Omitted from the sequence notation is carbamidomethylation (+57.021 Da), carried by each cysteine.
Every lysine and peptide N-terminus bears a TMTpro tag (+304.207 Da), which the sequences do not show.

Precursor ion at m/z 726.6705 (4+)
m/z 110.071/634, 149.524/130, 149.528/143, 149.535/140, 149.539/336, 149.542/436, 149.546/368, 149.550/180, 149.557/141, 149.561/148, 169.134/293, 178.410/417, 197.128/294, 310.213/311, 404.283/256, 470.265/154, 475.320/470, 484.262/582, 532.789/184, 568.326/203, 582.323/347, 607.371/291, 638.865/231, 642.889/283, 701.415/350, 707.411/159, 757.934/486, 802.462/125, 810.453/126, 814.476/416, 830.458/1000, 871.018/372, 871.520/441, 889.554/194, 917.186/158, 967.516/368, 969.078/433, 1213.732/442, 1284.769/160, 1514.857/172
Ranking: {"VAPEEHPVLLTEAPLNPKANR": "99%"}
Mods: only the fixed ones
Chemical formula: C118[13C]14H217N31[15N]4O37
Monoisotopic mass: 2902.6526 Da
Error: +0.1 ppm
Share of listed intensity explained: 76%
Cleavages seen: 13 of 20
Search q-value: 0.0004
Peak labels:
imm H	110.071
internal-PV-CO	169.134
internal-PV	197.128
internal-PVL	310.213
b1	404.283
b2	475.320
b6^2+	484.262
b7^2+	532.789
b8^2+	582.323
y8^2+	607.371
b9^2+	638.865
y9^2+	642.889
b4	701.415
y10^2+	707.411
y11^2+	757.934
a5	802.462
b12^2+	810.453
y12^2+	814.476
b5	830.458
y13^2+	871.018
y13^2+ 13C	871.520
y5	889.554
b6	967.516
y15^2+	969.078
y8	1213.732
y9	1284.769
y11	1514.857

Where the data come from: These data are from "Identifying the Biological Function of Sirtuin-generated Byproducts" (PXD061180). Sample organism: Homo sapiens. Sample details: strain: HCT116; material: cell lysate; extract: soluble fraction after 48-58 °C heat gradient; multiplexed treatments: water control, O-acetyl-ADP-ribose, ADP-ribose, nicotinamide, NAD, AMP (1 mM each). Cleaved with trypsin. Peptides were fragmented with HCD and the spectra were recorded on Orbitrap Fusion Lumos.